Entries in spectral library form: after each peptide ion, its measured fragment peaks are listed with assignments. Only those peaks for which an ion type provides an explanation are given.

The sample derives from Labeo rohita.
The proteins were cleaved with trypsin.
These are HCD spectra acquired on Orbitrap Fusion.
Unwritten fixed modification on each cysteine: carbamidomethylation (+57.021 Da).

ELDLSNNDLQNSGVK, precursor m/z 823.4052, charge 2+
101.070: 69 immonium Q; 102.054: 78 a_1;
129.101: 245 y_1-H2O; 130.085: 78 y_1-NH3;
147.112: 242 y_1; 173.128: 61 int(LS-CO);
201.122: 262 int(LS); 215.137: 591 a_2;
225.121: 289 b_2-H2O; 229.117: 100 int(LD);
243.132: 158 b_2; 303.202: 229 y_3;
340.147: 481 b_3-H2O; 358.158: 539 b_3;
390.231: 200 y_4; 504.273: 389 y_5;
540.264: 97 b_5-H2O; 615.301: 166 y_6-NH3;
632.334: 204 y_6; 745.417: 280 y_7;
860.436: 318 y_8; 957.460: 98 y_9-NH3;
974.482: 411 y_9; 1088.517: 456 y_10;
1158.518: 234 y_11-NH3; 1175.551: 999 y_11;
1288.639: 210 y_12; 1403.658: 242 y_13
Posterior probability: 0.99

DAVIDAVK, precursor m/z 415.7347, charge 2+
129.101: 290 y_1-H2O; 130.085: 181 y_1-NH3;
147.111: 407 y_1; 159.075: 83 a_2;
169.059: 129 b_2-H2O; 185.163: 73 int(VI-CO);
187.070: 108 b_2; 201.122: 25 int(ID-CO);
213.158: 31 int(VI); 229.117: 25 int(ID);
246.179: 40 y_2; 258.142: 55 a_3;
268.126: 29 b_3-H2O; 273.165: 18 y_5^2;
286.138: 116 b_3; 317.216: 292 y_3;
371.226: 101 a_4; 399.223: 42 b_4;
432.242: 999 y_4; 527.312: 65 y_5-H2O;
545.324: 510 y_5; 644.393: 49 y_6
Posterior probability: 0.99

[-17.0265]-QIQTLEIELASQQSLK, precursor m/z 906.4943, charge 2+
101.070: 89 immonium Q; 129.101: 145 y_1-H2O;
147.111: 114 y_1; 215.137: 96 int(TL);
344.180: 78 int(TLE); 347.227: 185 y_3;
353.180: 369 b_3; 426.233: 96 a_4;
436.214: 999 b_4-H2O; 454.226: 724 b_4;
472.238: 101 int(QTLE); 549.298: 573 b_5-H2O;
567.308: 372 b_5; 586.315: 111 y_5-NH3;
690.371: 427 y_6; 696.347: 383 b_6;
761.409: 322 y_7; 874.488: 312 y_8;
938.472: 106 b_8; 1003.530: 601 y_9;
1116.612: 572 y_10; 1245.657: 618 y_11
Posterior probability: 0.99